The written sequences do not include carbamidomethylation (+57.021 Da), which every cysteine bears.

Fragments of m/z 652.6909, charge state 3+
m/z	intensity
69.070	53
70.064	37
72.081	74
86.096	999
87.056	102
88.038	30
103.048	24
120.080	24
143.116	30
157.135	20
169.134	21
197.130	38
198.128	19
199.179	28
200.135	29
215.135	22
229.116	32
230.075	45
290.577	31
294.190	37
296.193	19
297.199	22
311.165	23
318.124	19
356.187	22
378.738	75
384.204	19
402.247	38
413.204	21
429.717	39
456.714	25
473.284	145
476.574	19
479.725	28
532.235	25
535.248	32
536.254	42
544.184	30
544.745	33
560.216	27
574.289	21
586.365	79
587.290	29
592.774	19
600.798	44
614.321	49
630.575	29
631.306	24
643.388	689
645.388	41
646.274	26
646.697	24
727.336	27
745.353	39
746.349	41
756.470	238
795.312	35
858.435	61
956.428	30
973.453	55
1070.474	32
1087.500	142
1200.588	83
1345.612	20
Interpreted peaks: 402.247: y(3) +NIR, 473.284: y(4) +A, 586.365: y(5) +I, 643.388: y(6) +G, 756.470: y(7) +I, 378.738: y(7) 2+, 197.130: b(2) +VP, 296.193: b(3) +V, 574.289: b(5) +YD, 631.306: b(6) +G, 745.353: b(7) +N, 858.435: b(8) +L, 973.453: b(9) +D, 1087.500: b(10) +N, 1200.588: b(11) +I, 727.336: b(7)-H2O, 956.428: b(9)-NH3, 1070.474: b(10)-NH3, 169.134: a(2), 646.697: precursor-H2O 3+, 229.116: int(LD), 230.075: int(DN), 70.064: imm P, 72.081: imm V, 86.096: imm L/I, 87.056: imm N, 88.038: imm D
Proposed peptides:
#1 VPVYDGNLDNIIGIANIR, very strong
PTMs: none; Molecular formula: C87H142N24O27; Precursor mass error: +1.7 ppm; Matched intensity: 75%; Bonds covered: 13 of 17; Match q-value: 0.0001; Order taken from the database: V1-P2, Y4-D5, N16-R18

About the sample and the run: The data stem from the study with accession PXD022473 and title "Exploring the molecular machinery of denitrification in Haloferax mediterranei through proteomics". The sample material stems from Haloferax mediterranei ATCC 33500. The sample: strain: R-4 (ATCC 33500); material: membrane fraction (detergent micelles); genotype: wild type; treatment: anaerobic with 50 mM nitrate (denitrifying); time: 6 days anaerobic incubation; medium: 20% salt water with 0.5% yeast extract; extract: Triton X-100 solubilised membrane proteins; method: reversed-phase peptide LC, positive ESI QTOF, Auto MS/MS. The proteins underwent trypsin digestion. Dissociation method: CID.